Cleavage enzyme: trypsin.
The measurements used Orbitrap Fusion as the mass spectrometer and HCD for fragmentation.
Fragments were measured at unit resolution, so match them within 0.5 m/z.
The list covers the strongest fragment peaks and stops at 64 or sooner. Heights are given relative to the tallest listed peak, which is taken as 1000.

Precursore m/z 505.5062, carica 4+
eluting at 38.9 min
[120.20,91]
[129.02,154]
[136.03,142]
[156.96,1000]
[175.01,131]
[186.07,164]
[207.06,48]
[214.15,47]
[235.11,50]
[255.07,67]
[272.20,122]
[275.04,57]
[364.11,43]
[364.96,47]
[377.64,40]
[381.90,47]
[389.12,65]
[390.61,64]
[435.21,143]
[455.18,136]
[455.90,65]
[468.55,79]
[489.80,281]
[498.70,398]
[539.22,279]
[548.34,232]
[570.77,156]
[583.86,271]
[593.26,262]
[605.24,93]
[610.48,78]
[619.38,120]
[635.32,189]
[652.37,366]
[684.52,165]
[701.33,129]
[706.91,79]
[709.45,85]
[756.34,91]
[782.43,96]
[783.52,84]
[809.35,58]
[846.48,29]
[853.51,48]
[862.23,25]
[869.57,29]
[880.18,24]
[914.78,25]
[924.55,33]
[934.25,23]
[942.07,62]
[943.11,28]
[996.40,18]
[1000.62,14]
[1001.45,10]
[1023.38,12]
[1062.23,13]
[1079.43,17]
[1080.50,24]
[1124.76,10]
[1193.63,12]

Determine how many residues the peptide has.
Residue count: 19.

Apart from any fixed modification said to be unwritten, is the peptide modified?
Nope.

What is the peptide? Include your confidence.
RASPHSSGESVAAFSLYPR
P(correct): 0.99

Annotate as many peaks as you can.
[(156.96, "y1-H2O"), (498.70, "b10^2"), (489.80, "b10-H2O^2"), (539.22, "b11-H2O^2"), (583.86, "b12^2"), (548.34, "y4"), (635.32, "y5"), (129.02, "a1"), (435.21, "y3"), (136.03, "Imm-Y"), (455.18, "b9^2"), (175.01, "y1"), (272.20, "y2"), (619.38, "b13^2 or b6-NH3"), (782.43, "y6"), (120.20, "Imm-F"), (610.48, "b13-H2O^2"), (255.07, "y2-NH3"), (390.61, "b8^2"), (853.51, "y7"), (924.55, "y8"), (996.40, "b10")]

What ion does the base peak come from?
What appears at m/z 156.96 is y1-H2O, namely the last residue (R), charge 1+ after loss of water.

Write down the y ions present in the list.
y1, y2, y3, y4, y5, y6, y7 and y8.

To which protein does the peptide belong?
Potassium/sodium hyperpolarization-activated cyclic nucleotide-gated channel 4 (Hcn4, O70507), residues 1103 to 1121.